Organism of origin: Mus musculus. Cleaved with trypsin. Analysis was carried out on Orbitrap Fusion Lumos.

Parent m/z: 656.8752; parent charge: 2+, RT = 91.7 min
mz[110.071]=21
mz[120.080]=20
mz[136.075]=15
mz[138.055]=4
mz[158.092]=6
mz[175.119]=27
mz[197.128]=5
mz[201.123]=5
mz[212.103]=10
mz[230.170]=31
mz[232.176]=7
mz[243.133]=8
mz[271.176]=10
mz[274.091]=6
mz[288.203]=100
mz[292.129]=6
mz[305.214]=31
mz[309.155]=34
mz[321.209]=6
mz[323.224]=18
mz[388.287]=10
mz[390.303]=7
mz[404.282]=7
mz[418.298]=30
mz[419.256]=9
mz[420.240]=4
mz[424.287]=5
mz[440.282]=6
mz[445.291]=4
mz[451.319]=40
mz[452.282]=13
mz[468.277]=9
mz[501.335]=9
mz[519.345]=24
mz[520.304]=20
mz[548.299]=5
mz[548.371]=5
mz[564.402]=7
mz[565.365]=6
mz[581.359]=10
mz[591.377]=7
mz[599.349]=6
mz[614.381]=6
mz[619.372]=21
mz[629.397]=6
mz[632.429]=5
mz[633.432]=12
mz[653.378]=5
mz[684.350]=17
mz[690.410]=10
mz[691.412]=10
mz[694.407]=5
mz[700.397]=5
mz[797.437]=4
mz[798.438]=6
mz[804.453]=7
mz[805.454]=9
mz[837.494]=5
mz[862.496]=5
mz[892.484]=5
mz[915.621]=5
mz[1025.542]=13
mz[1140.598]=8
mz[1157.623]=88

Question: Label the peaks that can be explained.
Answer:
  136.08 Y immonium
  158.09 y1-NH3
  175.12 y1
  271.18 y2-NH3
  288.20 y2
  305.21 intact tag
  440.28 a1
  468.28 b1
  629.40 y5
  684.35 b3
  797.44 b4
  1025.54 b6

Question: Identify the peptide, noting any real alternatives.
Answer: (+304.21)-YSEILDLR - good

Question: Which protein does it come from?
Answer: DNA-directed RNA polymerase I subunit RPA1 (Polr1a, O35134), residues 1588 to 1595.

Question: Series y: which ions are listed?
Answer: y1, y2 and y5.